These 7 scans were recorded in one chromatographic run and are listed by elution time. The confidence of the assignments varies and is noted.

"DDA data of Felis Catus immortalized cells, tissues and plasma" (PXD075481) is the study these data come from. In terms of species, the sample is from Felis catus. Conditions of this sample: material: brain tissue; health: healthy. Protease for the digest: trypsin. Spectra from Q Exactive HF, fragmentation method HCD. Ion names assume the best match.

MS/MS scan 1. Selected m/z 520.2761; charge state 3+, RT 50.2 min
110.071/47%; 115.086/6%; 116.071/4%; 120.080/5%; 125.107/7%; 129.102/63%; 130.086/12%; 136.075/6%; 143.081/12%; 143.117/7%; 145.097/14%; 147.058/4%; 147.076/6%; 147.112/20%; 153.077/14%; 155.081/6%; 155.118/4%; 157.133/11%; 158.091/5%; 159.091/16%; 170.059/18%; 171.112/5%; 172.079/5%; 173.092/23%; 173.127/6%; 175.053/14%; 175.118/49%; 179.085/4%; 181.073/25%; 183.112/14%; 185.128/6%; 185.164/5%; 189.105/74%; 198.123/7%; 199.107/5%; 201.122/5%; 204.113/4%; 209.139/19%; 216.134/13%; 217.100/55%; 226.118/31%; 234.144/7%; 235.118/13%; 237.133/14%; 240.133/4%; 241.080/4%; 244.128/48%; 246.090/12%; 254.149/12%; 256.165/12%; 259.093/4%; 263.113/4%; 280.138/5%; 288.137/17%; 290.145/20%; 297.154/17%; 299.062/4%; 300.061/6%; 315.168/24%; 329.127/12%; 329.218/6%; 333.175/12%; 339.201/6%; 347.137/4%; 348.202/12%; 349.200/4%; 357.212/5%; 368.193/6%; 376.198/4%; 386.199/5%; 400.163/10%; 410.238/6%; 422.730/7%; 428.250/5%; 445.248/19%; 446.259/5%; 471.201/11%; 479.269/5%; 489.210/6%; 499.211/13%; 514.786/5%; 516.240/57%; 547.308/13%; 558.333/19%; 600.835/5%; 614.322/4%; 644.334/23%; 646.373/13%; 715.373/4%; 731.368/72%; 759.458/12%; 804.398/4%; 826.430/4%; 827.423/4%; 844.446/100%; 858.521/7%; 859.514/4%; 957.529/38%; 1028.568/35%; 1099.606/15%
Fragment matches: internal AA-28 = 115.09, internal AA = 143.08, internal AT-28 = 145.10, internal CA-28 = 147.06, internal AT-18 = 155.08, internal AI-28 = 157.13, y1-17 = 158.09, internal AT = 173.09, internal LS-28 = 173.13, internal CA = 175.05, y1 = 175.12, internal LS-18 = 183.11, internal AI = 185.13, a2 = 189.11, internal SK-18 = 198.12, internal LS = 201.12, internal SK = 216.13, b2 = 217.10, internal AAT-18 = 226.12, internal AAT = 244.13, internal CAA = 246.09, internal AAI = 256.17, b3 = 288.14, y2 = 290.15, internal LSK = 329.22, internal CAAT = 347.14, internal TAAI = 357.21, y7^2 = 422.73, y8^2 = 479.27, y4-17 = 499.21, y9^2 = 514.79, y4 = 516.24, y11^2 = 600.84, y5 = 644.33, b8 = 715.37, y6 = 731.37, y7-18 = 826.43, y7-17 = 827.42, y7 = 844.45, y8 = 957.53, y9 = 1028.57, y10 = 1099.61
First choice: LCAATAAILSKPEDR [0.99]
Elemental formula: C66H115N19O22S
Explained intensity: 58%

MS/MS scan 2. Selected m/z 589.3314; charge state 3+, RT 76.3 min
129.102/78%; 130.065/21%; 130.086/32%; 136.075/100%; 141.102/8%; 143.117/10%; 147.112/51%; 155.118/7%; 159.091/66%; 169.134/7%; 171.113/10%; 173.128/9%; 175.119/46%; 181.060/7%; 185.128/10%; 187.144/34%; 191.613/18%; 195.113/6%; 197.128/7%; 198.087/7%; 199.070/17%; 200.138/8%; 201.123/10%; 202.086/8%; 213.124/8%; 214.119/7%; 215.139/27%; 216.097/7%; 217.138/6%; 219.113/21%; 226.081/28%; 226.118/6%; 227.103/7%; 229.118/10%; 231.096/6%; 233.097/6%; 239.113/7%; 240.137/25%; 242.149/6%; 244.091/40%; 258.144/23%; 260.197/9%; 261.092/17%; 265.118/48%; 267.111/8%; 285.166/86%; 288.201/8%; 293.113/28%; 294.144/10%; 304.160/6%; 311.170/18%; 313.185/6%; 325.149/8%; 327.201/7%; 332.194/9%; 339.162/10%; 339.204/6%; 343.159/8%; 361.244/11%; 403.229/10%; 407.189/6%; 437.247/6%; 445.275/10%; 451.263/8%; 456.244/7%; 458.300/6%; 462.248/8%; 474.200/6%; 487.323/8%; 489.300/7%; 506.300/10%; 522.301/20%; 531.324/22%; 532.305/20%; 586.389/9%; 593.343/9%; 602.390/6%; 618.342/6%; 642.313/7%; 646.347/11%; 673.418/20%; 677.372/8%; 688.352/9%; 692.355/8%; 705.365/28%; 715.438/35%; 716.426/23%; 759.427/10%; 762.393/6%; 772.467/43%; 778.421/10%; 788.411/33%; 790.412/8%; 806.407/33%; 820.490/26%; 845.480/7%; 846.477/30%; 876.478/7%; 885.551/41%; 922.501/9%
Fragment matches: y1-18 = 129.10, y1-17 = 130.09, y1 = 147.11, y3^2 = 187.14, b3^2 = 191.61, b4^2 = 240.14, y2 = 260.20, b2 = 285.17, internal EVN-18 = 325.15, internal VNL = 327.20, internal EVN = 343.16, internal EVNL = 456.24, b4-17 = 462.25, internal MEVN = 474.20, y4 = 487.32, y9-17^2 = 522.30, y5 = 586.39, a6 = 677.37, b6-17 = 688.35, b6 = 705.37, y6 = 715.44, a7 = 778.42, b7-18 = 788.41, b7 = 806.41, y7 = 846.48
First choice: RQPPPETIMEVNLLK with an M+1 precursor [0.99]
Elemental formula: C78H133N21O23S
Explained intensity: 35%

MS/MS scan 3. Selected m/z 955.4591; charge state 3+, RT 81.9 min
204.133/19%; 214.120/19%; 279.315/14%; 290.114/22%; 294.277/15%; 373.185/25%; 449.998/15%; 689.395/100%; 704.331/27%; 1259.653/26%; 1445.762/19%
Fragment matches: y2 = 204.13, internal GMT = 290.11, internal PQF = 373.19, y6 = 689.40, y11 = 1259.65, y13 = 1445.76
First choice: LGMTDPASMGN[Deamidated]TEIVSPTKEDPQFLGK [0.35]; LGMTDPASMGNTEIVSPTKEDPQFLGK with an M+1 precursor [0.25]
Deamidation and a 13C precursor both add about 1 Da.

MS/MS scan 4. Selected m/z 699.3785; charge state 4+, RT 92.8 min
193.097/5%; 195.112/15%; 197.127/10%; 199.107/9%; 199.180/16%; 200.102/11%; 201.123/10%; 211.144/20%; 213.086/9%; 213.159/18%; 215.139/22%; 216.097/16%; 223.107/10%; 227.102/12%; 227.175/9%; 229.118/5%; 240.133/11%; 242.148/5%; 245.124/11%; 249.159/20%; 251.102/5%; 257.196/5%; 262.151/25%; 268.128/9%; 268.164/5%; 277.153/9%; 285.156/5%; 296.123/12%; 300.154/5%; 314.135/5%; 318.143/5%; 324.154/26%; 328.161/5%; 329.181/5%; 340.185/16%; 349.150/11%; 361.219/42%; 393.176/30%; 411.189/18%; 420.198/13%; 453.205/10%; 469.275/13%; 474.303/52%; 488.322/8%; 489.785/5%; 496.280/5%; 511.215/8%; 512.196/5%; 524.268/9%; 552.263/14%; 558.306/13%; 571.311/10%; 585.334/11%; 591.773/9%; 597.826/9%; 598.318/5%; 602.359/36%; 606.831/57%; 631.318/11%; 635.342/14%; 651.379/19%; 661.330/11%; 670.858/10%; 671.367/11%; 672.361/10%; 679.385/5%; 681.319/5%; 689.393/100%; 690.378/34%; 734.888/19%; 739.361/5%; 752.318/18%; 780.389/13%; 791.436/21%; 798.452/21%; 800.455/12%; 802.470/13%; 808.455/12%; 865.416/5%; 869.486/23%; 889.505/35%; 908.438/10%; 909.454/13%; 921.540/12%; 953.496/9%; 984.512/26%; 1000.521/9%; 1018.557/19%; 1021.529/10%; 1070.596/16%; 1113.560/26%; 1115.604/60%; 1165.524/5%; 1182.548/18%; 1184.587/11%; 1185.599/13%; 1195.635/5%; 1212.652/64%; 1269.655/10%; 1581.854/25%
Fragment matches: internal PP = 195.11, internal PE-28 = 199.11, internal QA = 200.10, internal SL = 201.12, internal PL = 211.14, internal PD = 213.09, internal LV = 213.16, internal SQ = 216.10, internal PE = 227.10, internal QL = 242.15, y2-17 = 245.12, b2 = 257.20, y2 = 262.15, internal PES-18 = 296.12, internal EIG = 300.15, internal PES = 314.14, internal PPE = 324.15, internal QAQ = 328.16, internal LSQ = 329.18, internal PLE = 340.19, internal GYQ = 349.15, y3 = 361.22, internal PPES = 411.19, b4 = 469.28, y4 = 474.30, b9^2 = 489.79, internal PPESL = 524.27, internal PDPLE = 552.26, y10^2 = 558.31, b10^2 = 571.31, y5-17 = 585.33, y11-18^2 = 597.83, y11-17^2 = 598.32, y5 = 602.36, y11^2 = 606.83, b11^2 = 635.34, b12^2 = 670.86, y6-17 = 672.36, y6 = 689.39, b13^2 = 734.89, b14^2 = 791.44, y7 = 802.47, b7 = 808.46, y8 = 889.51, b8 = 921.54, y18-18^2 = 984.51, y9 = 1018.56, y10 = 1115.60, y11-17 = 1195.64, y11 = 1212.65, b14 = 1581.85
First choice: KKPDPLEIGYQAQLPPESLSQLVSR with an M+1 precursor [0.99]
Elemental formula: C125H205N33O39
Explained intensity: 63%

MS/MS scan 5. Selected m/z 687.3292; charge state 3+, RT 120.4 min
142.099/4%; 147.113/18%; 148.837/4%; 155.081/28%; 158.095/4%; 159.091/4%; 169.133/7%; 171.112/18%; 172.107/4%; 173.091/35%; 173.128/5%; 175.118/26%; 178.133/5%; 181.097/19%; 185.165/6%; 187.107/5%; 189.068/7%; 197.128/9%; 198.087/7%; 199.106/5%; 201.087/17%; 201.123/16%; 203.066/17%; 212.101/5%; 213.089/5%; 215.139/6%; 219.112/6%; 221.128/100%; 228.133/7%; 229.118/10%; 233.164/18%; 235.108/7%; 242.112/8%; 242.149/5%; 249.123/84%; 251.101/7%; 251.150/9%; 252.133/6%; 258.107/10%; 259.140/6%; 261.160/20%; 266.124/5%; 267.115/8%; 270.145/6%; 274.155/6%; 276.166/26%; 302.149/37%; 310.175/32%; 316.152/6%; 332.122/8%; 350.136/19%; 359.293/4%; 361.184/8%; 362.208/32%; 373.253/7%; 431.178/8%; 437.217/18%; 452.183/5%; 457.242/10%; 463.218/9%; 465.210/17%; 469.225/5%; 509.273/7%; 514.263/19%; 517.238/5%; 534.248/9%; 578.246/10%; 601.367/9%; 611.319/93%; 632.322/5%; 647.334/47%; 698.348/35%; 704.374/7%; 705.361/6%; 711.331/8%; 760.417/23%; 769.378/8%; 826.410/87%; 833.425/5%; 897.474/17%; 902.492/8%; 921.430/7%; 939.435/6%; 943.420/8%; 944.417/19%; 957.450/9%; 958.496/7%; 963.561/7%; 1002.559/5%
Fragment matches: y1 = 147.11, internal PG = 155.08, internal MG = 189.07, internal DL-28 = 201.12, internal SD = 203.07, a2 = 221.13, internal DL = 229.12, internal FI-28 = 233.16, internal FS = 235.11, internal SPG = 242.11, b2 = 249.12, internal FI = 261.16, internal PGF = 302.15, y2 = 310.18, internal SDL = 316.15, internal FSD-18 = 332.12, internal FSD = 350.14, b3 = 362.21, internal SDLD = 431.18, y3 = 457.24, internal IFSD = 463.22, internal PGFY = 465.21, b4 = 509.27, y4 = 514.26, y5 = 611.32, y6 = 698.35, b6 = 711.33, y7 = 769.38, y8 = 826.41, b8-18 = 921.43, b8 = 939.44, y9 = 957.45
First choice: TFIFSDLDYMGASPGFYK with an M+1 precursor [0.99]
Elemental formula: C98H135N19O28S
Explained intensity: 59%

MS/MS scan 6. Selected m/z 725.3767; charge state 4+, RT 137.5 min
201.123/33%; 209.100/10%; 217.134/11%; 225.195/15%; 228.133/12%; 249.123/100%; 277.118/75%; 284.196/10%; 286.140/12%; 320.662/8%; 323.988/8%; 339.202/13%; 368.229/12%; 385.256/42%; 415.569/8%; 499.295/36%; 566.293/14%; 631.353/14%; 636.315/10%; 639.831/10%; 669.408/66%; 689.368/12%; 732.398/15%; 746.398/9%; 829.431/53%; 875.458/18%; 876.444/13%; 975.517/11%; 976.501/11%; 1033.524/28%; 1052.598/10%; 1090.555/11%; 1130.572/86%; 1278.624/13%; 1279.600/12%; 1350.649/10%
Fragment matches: internal IN = 228.13, a2 = 249.12, b2 = 277.12, internal EVG = 286.14, y3-17 = 368.23, y3 = 385.26, y4 = 499.30, y6 = 669.41, y7 = 829.43, b15-17^2 = 875.46, y8 = 976.50, y9 = 1033.52, y10 = 1130.57
First choice: FEVGDIMLIRDHINLPGFC[Carbamidomethyl]GLNPLR with an M+2 precursor [0.50]; FEVGDIMLIRDHIN[Deamidated]LPGFC[Carbamidomethyl]GLNPLR with an M+1 precursor [0.40]
Deamidation and a 13C precursor both add about 1 Da.

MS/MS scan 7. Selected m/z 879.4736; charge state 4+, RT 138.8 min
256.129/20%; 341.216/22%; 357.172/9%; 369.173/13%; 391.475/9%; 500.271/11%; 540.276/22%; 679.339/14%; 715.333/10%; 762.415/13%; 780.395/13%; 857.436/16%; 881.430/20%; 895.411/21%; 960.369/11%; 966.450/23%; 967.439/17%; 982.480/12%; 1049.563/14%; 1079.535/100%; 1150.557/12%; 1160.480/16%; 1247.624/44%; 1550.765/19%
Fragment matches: b4-18 = 369.17, b5 = 500.27, y10^2 = 540.28, y6 = 679.34, y7 = 780.40, b17^2 = 857.44, y8 = 881.43, y9 = 982.48, y10 = 1079.54, y11 = 1150.56, y12 = 1247.62
First choice: DLTGILAHALEASHVQGVLNGVAPAPTTTNAEFAK with an M+1 precursor [0.45]; DLTGILAHALEASHVQGVLN[Deamidated]GVAPAPTTTNAEFAK [0.40]
Deamidation and a 13C precursor both add about 1 Da.